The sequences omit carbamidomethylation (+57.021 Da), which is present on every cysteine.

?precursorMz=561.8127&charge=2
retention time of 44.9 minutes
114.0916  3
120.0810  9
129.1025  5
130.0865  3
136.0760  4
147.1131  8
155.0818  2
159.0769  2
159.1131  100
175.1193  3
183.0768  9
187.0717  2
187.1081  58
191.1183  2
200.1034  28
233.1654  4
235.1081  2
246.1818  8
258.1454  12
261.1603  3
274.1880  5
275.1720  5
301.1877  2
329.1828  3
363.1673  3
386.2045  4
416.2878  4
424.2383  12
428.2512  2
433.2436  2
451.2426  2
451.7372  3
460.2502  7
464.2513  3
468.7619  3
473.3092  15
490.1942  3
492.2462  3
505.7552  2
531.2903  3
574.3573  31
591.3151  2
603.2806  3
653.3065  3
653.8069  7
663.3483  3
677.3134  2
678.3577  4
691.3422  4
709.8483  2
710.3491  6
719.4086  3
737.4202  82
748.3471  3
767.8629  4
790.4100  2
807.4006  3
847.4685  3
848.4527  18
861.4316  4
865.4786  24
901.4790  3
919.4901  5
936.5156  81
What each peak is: y_1-H2O 129.1025 | y_1-NH3 130.0865 | immonium Y 136.0760 | y_1 147.1131 | internal TG 159.0769 | a_2 159.1131 | b_2 187.1081 | internal AQ 200.1034 | y_2 246.1818 | b_3 258.1454 | internal TGGI 329.1828 | internal AQY 363.1673 | b_4 386.2045 | y_4 416.2878 | y_8-H2O++ 424.2383 | y_8++ 433.2436 | y_9-NH3++ 460.2502 | y_9++ 468.7619 | y_5 473.3092 | y_6 574.3573 | y_7-H2O 719.4086 | y_7 737.4202 | y_8-H2O 847.4685 | y_8-NH3 848.4527 | y_8 865.4786 | y_9-NH3 919.4901 | y_9 936.5156
Candidate: SVAQYTGGIVK
Certainty: confident, 99%
Share of listed intensity explained: 81% | Backbone bonds with an ion: 8 of 10 | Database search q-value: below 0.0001

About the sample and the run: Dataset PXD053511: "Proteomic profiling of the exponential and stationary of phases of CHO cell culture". The sample under study is from Cricetulus griseus. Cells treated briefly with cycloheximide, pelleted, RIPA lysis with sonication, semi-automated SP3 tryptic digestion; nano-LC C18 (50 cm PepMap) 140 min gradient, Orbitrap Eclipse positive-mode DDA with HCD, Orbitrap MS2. Sample details: strain: CHO-K1GS (non-antibody producing); material: cell pellet; medium: CD FortiCHO with 4 mM L-glutamine; treatment: cycloheximide before harvest; dose: 100 µg/ml for 5 min; time: 96 h (exponential phase). Digestion protease: trypsin. For these measurements the instrument was Orbitrap Eclipse and fragmentation was done by HCD.